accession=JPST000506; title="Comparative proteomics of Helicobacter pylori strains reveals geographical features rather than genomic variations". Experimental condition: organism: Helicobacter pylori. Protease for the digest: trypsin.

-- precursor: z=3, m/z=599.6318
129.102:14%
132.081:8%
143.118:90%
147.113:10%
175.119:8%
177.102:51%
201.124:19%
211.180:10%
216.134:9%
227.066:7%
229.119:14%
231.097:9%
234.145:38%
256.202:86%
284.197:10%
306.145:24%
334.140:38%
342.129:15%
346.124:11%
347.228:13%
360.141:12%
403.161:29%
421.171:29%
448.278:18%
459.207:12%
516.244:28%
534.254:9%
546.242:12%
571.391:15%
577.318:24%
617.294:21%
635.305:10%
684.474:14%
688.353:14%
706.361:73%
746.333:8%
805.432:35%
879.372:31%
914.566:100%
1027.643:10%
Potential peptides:
- [Carbamidomethyl]-FESLTEDLVEETISK [0.65]
- FE[Carbamidomethyl]SLTEDLVEETISK [0.05]
- anything else [0.30]
Neutral mass: 1795.874 Da
Interpreted peaks, taking the likeliest candidate: y6 at 706.361; a1 at 177.102; b2 at 334.140; y2 at 234.145; y7 at 805.432; b7 at 879.372; b3-H2O at 403.161; b3 at 421.171; b4-H2O at 516.244; a2 at 306.145; y5 at 577.318; b5-H2O at 617.294; SL internal at 201.124; y4 at 448.278; EET-H2O internal at 342.129; DL internal at 229.119; y6-H2O at 688.353; y1-H2O at 129.102; y3 at 347.228; EET internal at 360.141; LTED internal at 459.207; TED internal at 346.124; b5 at 635.305; y1 at 147.113; TE internal at 231.097; y2-H2O at 216.134; b4 at 534.254; b6-H2O at 746.333